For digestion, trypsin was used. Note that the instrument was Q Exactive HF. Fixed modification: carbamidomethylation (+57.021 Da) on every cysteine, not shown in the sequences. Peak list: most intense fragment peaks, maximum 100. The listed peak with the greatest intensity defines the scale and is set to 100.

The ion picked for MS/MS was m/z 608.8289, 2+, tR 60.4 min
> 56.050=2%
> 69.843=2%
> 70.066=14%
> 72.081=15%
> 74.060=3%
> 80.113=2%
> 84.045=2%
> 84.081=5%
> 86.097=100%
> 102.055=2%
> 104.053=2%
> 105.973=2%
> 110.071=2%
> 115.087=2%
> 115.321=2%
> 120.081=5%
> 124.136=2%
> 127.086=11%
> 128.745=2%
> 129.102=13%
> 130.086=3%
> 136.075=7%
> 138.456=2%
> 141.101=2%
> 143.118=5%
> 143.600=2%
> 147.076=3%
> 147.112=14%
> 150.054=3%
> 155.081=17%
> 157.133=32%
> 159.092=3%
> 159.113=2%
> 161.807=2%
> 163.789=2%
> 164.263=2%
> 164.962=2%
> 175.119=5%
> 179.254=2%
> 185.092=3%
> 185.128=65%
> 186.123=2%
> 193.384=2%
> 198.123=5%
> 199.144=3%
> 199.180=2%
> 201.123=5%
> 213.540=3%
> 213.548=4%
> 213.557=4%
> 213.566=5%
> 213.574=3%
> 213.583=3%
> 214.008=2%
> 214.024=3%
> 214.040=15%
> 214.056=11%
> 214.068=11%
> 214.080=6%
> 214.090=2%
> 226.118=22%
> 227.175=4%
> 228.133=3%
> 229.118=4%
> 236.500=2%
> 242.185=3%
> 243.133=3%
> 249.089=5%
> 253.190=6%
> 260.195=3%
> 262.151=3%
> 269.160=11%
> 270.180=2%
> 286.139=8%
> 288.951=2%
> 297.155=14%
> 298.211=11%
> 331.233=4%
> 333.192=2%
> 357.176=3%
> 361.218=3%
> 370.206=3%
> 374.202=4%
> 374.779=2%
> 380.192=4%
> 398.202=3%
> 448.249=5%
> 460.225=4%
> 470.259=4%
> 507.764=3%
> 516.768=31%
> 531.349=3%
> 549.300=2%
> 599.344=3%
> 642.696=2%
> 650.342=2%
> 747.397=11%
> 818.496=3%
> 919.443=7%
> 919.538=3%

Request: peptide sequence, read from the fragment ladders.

Precursor neutral mass is 1215.643 Da (m/z 608.8289, charge state 2+).

y series read C-terminus first; origin at water plus a proton (19.018):
y1 175.119: +156.101 = R
y2 262.151: +87.032 = S
y3 361.218: +99.067 = V
y4 448.249: +87.031 = S
y5 549.300: +101.051 = T
y6 650.342: +101.042 = T
y7 747.397: +97.055 = P
y9 919.443: +172.046 = maybe D + G; order not shown
Step from the last y ion to MH+: 297.21 = a gap that this step does not resolve

Stepping through the b ions from the N-terminus, beginning from a proton (1.007):
b2 185.128: +184.121 = maybe A + L/I; order not shown
b3 298.211: +113.083 = L/I
b5 470.259: +172.048 = maybe D + G; order not shown

So far the sequence reads <184.121>L<172.048>PTTSVSR, with masses in place of the unread parts. L = Leu or Ile.

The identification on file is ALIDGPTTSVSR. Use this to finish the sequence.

- AL: calculated 184.121, observed 184.121
- DG: calculated 172.048, observed 172.048
Whole peptide: calculated 1215.646 Da, measured 1215.643.

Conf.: firm
Assigned peaks: 175.119 (y1); 262.151 (y2); 361.218 (y3); 448.249 (y4); 549.300 (y5); 650.342 (y6); 747.397 (y7); 374.202 (y7^2); 919.443 (y9); 460.225 (y9^2); 516.768 (y10^2); 185.128 (b2); 298.211 (b3); 470.259 (b5); 507.764 (y10-18^2); 157.133 (a2); 127.086 (internal GP-28); 155.081 (internal GP); 199.180 (internal LI-28); 201.123 (internal ID-28); 227.175 (internal LI); 229.118 (internal ID); 286.139 (internal IDG); 357.176 (internal GPTT); 70.066 (imm P); 72.081 (imm V); 74.060 (imm T); 86.097 (imm L/I)